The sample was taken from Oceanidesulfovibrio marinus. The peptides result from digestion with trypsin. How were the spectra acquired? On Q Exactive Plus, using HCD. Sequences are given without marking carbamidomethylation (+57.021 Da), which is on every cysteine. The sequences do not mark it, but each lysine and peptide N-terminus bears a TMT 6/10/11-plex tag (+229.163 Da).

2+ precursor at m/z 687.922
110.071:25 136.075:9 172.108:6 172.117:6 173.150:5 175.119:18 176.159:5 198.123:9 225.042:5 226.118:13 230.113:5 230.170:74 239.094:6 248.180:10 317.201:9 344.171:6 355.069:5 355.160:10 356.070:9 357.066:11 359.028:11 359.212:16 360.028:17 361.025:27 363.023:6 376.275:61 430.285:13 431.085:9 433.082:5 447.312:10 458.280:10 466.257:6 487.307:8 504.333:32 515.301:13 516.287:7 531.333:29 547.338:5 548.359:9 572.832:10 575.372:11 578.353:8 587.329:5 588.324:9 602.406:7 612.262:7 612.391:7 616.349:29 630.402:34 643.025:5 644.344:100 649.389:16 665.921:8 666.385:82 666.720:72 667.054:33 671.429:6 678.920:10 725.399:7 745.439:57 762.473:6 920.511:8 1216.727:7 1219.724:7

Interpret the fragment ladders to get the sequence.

From precursor m/z 687.922 and charge 2+, the neutral mass comes to 1373.829 Da.

y series, reading in from the C-terminus, initial value water plus a proton (19.018):
y1 376.275: +357.257 = K(+229.16)
y 547.338: +171.063 = a gap that could be G + N
y 745.439: +198.101 = a gap that could be P + T
Last y ion to MH+: 629.40 = a gap (residues unknown)

From a start of one proton (1.007), the b ions read from the N-terminal end:
b1 317.201: +316.194 = S with the terminal +229.16
b2 430.285: +113.084 = L/I
b3 531.333: +101.048 = T
b4 630.402: +99.069 = V

So far the sequence reads SLTV<gap 198.101><gap 171.063>K, with masses in place of the unread parts. I and L are not distinguished.

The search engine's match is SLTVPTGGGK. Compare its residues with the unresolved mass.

PT weighs 198.100, for the gap of 198.101.
GGG weighs 171.064, for the gap of 171.063.
Its calculated mass is 1373.828 Da, and the precursor gives 1373.829.

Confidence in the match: 99%
Peak annotations: 230.170 (whole tag), 317.201 (b1), 376.275 (y1), 430.285 (b2), 531.333 (b3), 547.338 (y4), 602.406 (a4), 612.391 (b4-H2O), 630.402 (b4), 678.920 (prec-H2O²⁺), 745.439 (y6)